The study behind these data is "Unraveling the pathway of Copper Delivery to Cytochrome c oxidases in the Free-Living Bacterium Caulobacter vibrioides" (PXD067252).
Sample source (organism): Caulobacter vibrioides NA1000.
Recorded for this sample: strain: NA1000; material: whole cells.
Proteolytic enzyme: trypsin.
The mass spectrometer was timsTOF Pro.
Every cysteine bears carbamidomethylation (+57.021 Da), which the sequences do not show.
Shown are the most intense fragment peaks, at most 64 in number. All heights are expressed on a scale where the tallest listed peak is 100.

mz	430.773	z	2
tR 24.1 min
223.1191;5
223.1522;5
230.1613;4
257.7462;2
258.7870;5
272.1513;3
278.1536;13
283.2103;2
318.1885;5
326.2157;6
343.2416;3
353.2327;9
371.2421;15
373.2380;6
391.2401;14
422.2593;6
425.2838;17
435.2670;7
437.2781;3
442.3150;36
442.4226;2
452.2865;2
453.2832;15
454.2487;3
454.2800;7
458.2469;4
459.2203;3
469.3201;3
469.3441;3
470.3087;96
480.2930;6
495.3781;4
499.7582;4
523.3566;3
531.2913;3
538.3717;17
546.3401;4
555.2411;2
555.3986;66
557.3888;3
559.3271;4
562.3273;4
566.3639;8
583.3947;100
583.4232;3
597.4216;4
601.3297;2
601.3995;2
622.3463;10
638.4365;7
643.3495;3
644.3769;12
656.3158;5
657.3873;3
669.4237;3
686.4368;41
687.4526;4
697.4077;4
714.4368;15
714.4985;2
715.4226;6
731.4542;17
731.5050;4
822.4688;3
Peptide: RTLVLMK
Estimated confidence: fairly high, 95%
Share of listed intensity explained: 64% | Protein match: 3-methylmercaptopropionyl-CoA dehydrogenase (CCNA_03504, A0A0H3CCF5) | Protein positions: 358-364 | Organism: Caulobacter vibrioides | Stretches of unproven order: R1-L3
Peaks accounted for: 278.15 = y2, 391.24 = y3, 371.24 = b3, 470.31 = b4, 583.39 = b5, 714.44 = b6, 686.44 = y6-18, 353.23 = b3-18, 453.28 = b4-17, 566.36 = b5-17, 697.41 = b6-17, 230.16 = a2, 442.32 = a4, 555.40 = a5, 422.26 = precursor-17^2